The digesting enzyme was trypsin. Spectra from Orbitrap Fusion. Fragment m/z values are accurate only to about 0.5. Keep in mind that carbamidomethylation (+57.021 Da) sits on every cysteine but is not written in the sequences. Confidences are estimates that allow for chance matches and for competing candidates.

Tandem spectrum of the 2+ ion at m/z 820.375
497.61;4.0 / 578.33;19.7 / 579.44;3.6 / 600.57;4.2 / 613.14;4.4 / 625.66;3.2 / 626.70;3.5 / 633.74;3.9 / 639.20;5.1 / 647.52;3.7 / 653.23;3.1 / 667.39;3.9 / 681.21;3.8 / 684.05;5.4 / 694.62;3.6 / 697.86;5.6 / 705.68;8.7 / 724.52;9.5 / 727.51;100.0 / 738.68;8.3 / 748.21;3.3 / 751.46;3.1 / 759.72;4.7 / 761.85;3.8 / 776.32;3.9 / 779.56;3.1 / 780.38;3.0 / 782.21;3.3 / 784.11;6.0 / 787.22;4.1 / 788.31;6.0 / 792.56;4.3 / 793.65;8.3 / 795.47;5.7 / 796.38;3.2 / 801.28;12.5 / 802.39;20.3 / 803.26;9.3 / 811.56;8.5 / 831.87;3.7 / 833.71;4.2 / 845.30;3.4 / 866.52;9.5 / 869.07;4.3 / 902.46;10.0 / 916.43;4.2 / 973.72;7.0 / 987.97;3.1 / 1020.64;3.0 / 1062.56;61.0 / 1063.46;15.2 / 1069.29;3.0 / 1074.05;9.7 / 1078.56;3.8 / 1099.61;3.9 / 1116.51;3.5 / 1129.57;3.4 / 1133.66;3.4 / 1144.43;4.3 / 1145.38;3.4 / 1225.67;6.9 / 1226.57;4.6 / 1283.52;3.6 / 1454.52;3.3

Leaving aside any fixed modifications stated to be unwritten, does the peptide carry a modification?
No reportable modification.

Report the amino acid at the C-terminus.
R, arginine.

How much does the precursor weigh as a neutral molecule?
1638.735 Da, found by subtracting 1.00728 from the m/z and multiplying the difference by 2.

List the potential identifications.
GEPMYPVAAGTEFDR
Match confidence: 99%

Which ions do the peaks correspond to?
  667.39 y5
  724.52 y6
  795.47 y7
  866.52 y8
  1062.56 y10
  1225.67 y11
  727.51 y13(2+)
  578.33 b5
  916.43 b9
  811.56 prec-18(2+)
  579.44 b5 isotope
  796.38 y7 isotope
  1063.46 y10 isotope
  1226.57 y11 isotope

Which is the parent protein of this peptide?
Rubredoxin-like domain-containing protein (KP509_13G098300, A0A8T2TIB2), residues 112 to 126.

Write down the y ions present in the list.
y5, y6, y7, y8, y10, y11 and y13.

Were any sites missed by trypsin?
The peptide contains none.